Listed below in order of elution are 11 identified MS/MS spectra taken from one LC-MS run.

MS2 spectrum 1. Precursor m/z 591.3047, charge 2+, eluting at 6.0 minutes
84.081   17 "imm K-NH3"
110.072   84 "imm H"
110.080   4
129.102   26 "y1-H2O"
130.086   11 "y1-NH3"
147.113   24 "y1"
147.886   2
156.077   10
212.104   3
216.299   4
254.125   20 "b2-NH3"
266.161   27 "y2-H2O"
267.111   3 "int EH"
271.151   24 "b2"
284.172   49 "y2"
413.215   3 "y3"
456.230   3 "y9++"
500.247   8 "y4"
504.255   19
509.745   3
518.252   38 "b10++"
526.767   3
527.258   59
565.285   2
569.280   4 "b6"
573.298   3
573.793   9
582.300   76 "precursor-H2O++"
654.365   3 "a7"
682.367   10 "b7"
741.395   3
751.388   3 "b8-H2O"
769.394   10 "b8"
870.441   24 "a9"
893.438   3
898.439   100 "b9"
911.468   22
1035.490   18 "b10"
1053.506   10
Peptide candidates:
  NRPSGGISEHK (firm, 99%)
Mods: none
Formula: C48H80N18O17
Precursor neutral mass: 1180.595 Da

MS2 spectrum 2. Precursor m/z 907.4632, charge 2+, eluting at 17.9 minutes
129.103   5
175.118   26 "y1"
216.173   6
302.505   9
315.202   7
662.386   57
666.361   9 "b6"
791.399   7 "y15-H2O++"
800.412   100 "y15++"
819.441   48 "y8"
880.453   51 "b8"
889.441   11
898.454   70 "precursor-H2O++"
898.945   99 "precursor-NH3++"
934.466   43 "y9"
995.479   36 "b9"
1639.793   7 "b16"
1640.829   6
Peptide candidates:
  VDVSHKVDDSSGSIGRR (good, 90%)
Mods: none
Formula: C73H124N26O28
Protein: Glycine--tRNA ligase (100123216, A0A7M7GBT4)
Precursor neutral mass: 1812.912 Da

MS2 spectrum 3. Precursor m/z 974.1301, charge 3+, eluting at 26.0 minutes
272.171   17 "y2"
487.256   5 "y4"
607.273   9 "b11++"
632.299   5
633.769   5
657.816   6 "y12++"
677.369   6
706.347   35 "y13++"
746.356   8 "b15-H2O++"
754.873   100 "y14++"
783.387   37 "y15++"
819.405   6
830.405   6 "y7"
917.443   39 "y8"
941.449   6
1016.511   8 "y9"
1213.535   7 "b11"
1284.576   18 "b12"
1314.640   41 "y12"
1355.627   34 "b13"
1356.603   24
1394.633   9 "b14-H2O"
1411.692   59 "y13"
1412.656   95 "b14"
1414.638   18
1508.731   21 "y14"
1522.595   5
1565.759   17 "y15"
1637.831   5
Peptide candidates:
  KALGQNDQDDQAAGPPPSNVSNTQSQPR (good, 90%)
Mods: none
Formula: C118H190N40O47
Protein: COP9 signalosome complex subunit 3 (100121410, A0A7M7GA42)
Precursor neutral mass: 2919.368 Da

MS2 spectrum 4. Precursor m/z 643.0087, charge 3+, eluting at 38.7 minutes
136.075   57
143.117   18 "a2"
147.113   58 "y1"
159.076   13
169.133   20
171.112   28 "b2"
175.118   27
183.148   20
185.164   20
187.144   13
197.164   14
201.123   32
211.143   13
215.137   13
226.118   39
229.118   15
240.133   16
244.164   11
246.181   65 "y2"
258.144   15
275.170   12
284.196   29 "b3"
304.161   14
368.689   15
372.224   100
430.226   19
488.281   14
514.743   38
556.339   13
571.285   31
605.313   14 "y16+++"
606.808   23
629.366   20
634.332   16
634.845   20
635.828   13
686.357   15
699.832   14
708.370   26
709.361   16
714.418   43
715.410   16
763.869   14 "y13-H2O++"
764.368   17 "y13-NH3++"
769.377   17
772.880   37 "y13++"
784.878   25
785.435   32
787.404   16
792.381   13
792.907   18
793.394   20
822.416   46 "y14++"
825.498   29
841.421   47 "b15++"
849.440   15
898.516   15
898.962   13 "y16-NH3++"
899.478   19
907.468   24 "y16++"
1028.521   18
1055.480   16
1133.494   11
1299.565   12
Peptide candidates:
  IGLVETDKNDRPIDDVK (good, 90%)
Mods: none
Formula: C82H139N23O30
Protein: Peptidyl-prolyl cis-trans isomerase (100119303, A0A7M6UVM1)
Precursor neutral mass: 1926.004 Da

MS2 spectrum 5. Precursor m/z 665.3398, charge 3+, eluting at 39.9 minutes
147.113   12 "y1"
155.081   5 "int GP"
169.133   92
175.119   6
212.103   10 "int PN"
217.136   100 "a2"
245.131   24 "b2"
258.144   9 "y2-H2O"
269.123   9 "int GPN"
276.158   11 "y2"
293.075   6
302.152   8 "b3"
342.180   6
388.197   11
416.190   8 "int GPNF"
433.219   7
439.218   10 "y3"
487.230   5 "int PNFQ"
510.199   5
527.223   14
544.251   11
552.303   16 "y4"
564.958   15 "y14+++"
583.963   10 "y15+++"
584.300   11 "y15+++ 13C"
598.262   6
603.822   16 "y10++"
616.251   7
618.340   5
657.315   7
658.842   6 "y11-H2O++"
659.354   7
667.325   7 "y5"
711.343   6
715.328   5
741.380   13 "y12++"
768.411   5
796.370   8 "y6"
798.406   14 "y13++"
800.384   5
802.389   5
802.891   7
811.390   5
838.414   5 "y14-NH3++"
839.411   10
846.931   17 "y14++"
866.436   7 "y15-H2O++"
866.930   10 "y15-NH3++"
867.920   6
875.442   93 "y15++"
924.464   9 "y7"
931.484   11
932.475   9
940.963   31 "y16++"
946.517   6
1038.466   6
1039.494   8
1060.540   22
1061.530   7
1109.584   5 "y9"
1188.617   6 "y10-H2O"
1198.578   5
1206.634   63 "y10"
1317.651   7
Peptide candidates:
  IMGPNFQPGKKEDLYEK (firm, 99%)
Mods: none
Formula: C90H140N22O27S
Protein: Tr-type G domain-containing protein (A0A7M7G7I0)
Precursor neutral mass: 1992.998 Da

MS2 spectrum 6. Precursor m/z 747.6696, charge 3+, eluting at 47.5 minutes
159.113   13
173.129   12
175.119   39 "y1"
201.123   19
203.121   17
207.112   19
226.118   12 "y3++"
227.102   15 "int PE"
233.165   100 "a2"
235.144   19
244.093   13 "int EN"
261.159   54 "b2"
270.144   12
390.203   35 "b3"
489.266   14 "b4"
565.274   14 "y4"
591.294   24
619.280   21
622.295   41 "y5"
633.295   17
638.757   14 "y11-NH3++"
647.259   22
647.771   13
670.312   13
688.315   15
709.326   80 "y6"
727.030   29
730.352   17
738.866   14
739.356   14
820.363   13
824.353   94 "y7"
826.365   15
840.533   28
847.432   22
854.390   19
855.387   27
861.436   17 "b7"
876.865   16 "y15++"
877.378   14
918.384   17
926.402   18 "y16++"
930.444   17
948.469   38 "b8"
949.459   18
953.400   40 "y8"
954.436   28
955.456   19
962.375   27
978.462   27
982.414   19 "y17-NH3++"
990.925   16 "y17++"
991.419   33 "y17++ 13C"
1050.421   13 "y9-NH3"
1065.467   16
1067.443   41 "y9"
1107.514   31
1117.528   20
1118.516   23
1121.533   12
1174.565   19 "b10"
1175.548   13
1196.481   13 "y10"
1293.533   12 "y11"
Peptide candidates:
  LFEVKDESPENEDSGNFER (firm, 99%)
Mods: none
Formula: C95H141N25O38
Protein: Coronin (A0A7M7LRS6)
Precursor neutral mass: 2239.987 Da

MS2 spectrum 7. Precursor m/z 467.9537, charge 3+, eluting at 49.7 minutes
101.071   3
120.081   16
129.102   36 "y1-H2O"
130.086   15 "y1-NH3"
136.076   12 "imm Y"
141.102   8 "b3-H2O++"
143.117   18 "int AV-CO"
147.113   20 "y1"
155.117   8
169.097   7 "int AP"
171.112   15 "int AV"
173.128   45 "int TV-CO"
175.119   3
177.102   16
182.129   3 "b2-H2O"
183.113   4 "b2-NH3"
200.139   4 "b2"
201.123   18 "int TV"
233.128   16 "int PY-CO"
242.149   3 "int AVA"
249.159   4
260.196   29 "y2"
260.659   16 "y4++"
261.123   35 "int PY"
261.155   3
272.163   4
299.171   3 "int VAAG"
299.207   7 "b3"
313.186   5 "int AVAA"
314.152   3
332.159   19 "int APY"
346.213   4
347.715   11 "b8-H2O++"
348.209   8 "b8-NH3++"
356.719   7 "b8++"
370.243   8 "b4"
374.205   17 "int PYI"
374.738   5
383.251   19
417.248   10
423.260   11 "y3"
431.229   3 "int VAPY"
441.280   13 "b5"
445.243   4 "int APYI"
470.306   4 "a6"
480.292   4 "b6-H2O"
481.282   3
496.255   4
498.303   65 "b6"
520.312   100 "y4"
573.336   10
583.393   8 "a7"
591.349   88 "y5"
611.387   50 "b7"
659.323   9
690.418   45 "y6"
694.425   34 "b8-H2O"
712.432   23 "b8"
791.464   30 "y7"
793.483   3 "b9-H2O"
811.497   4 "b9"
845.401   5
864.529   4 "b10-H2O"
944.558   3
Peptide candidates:
  KAVAAGLTVAPYIK (firm, 99%)
Mods: none
Formula: C66H112N16O17
Protein: Cytoplasmic aconitate hydratase (A0A7M7TAC9)
Precursor neutral mass: 1400.839 Da

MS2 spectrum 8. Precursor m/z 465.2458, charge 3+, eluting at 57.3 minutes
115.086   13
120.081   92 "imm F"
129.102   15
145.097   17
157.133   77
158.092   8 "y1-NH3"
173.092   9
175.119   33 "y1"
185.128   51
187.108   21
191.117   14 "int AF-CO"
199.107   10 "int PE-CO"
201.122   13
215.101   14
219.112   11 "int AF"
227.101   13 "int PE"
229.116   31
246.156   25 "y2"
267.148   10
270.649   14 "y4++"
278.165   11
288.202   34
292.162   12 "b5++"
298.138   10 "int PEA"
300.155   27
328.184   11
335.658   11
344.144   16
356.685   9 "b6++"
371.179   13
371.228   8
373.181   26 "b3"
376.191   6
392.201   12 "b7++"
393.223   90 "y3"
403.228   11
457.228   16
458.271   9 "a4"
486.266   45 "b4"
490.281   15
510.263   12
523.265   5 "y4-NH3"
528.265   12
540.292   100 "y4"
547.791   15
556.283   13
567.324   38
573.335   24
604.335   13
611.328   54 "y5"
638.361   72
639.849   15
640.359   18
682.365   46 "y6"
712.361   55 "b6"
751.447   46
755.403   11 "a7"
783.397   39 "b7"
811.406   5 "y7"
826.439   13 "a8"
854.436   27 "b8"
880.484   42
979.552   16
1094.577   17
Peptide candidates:
  TDRIPEAAFFAR (firm, 99%)
Mods: none
Formula: C63H96N18O18
Precursor neutral mass: 1392.716 Da

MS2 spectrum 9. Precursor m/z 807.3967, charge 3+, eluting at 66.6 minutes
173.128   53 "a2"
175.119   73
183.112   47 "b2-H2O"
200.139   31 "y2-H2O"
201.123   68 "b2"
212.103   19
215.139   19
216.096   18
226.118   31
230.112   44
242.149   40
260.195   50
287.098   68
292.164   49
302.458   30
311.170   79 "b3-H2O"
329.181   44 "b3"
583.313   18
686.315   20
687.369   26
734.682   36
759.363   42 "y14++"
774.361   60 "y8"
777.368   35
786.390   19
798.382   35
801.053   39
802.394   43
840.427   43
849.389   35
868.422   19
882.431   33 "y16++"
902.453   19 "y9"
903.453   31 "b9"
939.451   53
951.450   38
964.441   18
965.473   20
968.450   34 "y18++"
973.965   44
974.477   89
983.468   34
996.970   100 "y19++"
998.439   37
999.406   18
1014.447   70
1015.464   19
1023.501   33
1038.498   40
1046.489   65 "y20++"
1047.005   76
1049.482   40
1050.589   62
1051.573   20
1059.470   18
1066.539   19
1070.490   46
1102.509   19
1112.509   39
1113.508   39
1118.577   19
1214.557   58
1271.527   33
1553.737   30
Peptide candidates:
  VTQVGGDFVNLSWDKPETDGGAK (good, 90%)
Mods: none
Formula: C106H162N28O37
Precursor neutral mass: 2419.168 Da

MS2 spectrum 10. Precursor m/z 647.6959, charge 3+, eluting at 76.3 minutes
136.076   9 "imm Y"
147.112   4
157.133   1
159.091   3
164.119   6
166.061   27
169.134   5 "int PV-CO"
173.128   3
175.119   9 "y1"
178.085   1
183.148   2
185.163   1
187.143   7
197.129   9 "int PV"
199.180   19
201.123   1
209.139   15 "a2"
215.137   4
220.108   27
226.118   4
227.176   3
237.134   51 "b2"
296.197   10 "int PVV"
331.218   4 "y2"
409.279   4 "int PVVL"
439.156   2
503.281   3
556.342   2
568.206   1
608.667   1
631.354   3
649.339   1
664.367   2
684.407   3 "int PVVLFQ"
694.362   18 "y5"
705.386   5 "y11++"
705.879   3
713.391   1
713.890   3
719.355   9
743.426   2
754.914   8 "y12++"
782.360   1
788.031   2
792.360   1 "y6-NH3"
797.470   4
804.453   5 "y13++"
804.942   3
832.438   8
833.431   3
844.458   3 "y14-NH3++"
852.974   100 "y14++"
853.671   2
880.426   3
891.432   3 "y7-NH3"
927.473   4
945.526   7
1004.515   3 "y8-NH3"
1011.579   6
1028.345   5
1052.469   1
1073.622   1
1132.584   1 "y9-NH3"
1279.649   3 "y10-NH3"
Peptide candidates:
  VHPVVLFQIVDAYERR (good, 90%)
Mods: none
Formula: C90H141N25O23
Protein: Eukaryotic translation initiation factor 3 subunit F (A0A7M6UMU5)
Precursor neutral mass: 1940.066 Da

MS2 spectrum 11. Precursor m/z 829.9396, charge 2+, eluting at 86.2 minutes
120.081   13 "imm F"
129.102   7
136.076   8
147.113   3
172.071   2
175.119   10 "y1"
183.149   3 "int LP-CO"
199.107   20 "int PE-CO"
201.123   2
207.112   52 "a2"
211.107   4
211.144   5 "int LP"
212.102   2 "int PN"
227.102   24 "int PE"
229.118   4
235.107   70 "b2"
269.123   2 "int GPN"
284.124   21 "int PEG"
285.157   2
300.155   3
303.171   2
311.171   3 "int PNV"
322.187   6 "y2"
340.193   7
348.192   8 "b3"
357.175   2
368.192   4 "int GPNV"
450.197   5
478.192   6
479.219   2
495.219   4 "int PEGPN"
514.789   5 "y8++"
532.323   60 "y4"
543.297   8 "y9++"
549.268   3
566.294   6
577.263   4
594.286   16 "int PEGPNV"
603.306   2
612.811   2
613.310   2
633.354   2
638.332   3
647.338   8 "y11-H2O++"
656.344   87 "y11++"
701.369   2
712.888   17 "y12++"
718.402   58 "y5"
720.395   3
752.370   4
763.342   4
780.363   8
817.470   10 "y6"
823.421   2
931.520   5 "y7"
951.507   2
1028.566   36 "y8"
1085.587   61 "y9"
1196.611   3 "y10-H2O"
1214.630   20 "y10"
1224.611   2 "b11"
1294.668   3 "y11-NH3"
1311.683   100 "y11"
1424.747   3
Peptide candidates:
  SFLPEGPNVWPIFR (firm, 99%)
Mods: none
Formula: C81H115N19O19
Protein: Eukaryotic translation initiation factor 3 subunit B (A0A7M7GFP2)
Precursor neutral mass: 1657.865 Da

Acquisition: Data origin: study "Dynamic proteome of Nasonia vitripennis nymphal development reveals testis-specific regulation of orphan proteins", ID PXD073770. The sample was prepared from Nasonia vitripennis. For digestion, trypsin was used. Instrument used: Q Exactive HF.